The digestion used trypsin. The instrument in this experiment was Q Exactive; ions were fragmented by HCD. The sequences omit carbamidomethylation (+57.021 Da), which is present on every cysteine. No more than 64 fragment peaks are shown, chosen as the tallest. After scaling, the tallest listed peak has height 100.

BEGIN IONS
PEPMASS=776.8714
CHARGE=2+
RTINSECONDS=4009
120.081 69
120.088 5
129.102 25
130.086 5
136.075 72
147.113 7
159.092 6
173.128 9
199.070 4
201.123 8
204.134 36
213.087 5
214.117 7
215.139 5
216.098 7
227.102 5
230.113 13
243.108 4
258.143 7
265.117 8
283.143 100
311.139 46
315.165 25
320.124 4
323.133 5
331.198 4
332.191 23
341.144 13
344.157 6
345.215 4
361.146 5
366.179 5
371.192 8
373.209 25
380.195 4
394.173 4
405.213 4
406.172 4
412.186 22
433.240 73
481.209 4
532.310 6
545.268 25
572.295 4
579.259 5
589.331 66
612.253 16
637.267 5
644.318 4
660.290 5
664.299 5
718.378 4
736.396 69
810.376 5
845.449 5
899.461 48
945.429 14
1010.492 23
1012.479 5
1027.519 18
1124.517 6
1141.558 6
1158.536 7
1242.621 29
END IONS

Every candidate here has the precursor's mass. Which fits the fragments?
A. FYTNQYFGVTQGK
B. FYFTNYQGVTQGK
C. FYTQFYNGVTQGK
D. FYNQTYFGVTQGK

Answer: A (FYTNQYFGVTQGK).

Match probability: 0.99
Peak annotations: 120.081 F immonium, 129.102 y1-H2O, 130.086 y1-NH3, 136.075 Y immonium, 147.113 y1, 173.128 int VT-CO, 201.123 int VT, 204.134 y2, 216.098 int TN, 230.113 int TQ, 243.108 int NQ, 258.143 int GVT, 265.117 int YT, 283.143 a2, 311.139 b2, 315.165 y3-NH3, 332.191 y3, 344.157 int TNQ, 394.173 b3-H2O, 405.213 int FGVT, 406.172 int NQY, 412.186 b3, 433.240 y4, 532.310 y5, 589.331 y6, 637.267 b5-NH3, 736.396 y7, 899.461 y8, 1010.492 y9-NH3, 1027.519 y9, 1141.558 y10, 1242.621 y11